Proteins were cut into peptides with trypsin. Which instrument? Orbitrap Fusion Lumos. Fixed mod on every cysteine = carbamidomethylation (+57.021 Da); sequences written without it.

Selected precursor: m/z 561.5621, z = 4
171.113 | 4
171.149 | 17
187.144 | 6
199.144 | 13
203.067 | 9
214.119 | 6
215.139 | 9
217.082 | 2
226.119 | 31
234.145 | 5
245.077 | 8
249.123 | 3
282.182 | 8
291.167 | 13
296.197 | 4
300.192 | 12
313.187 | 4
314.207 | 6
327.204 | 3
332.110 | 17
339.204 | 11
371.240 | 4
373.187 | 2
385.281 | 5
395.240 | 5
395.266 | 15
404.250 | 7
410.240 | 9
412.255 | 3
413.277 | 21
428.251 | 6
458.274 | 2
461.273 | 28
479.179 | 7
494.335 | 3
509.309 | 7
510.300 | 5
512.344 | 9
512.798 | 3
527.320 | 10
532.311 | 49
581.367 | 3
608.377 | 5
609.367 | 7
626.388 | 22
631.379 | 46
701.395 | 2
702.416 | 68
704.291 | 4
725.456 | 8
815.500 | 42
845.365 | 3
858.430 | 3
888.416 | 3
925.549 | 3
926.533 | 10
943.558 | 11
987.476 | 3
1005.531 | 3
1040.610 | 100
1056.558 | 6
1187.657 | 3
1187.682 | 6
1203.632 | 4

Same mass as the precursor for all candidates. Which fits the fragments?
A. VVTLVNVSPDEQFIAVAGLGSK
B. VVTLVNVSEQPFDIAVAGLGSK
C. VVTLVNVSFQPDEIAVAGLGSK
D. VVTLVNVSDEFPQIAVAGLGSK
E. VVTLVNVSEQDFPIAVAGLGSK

D - VVTLVNVSDEFPQIAVAGLGSK.

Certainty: very strong, 99%
Peak annotations:
int. AV: 171.113
a2: 171.149
int. TL-CO: 187.144
b2: 199.144
int. SD: 203.067
int. VN: 214.119
int. TL: 215.139
int. DE-CO: 217.082
int. PQ: 226.119
y2: 234.145
int. DE: 245.077
b3-H2O: 282.182
y3: 291.167
int. VTL-H2O: 296.197
b3: 300.192
int. VNV: 313.187
int. VTL: 314.207
int. LVN: 327.204
int. SDE: 332.110
int. PQI: 339.204
int. FPQ: 373.187
a4: 385.281
b4-H2O: 395.266
y4: 404.250
int. PQIA: 410.240
int. QIAV: 412.255
b4: 413.277
int. TLVN: 428.251
y5: 461.273
int. SDEF: 479.179
b5-H2O: 494.335
int. PQIAV: 509.309
b5: 512.344
y6: 532.311
b6-H2O: 608.377
b6-NH3: 609.367
b6: 626.388
y7: 631.379
y8: 702.416
b7: 725.456
y9: 815.500
y10-H2O: 925.549
y10-NH3: 926.533
y10: 943.558
y11: 1040.610
b10: 1056.558
y12: 1187.682
b11: 1203.632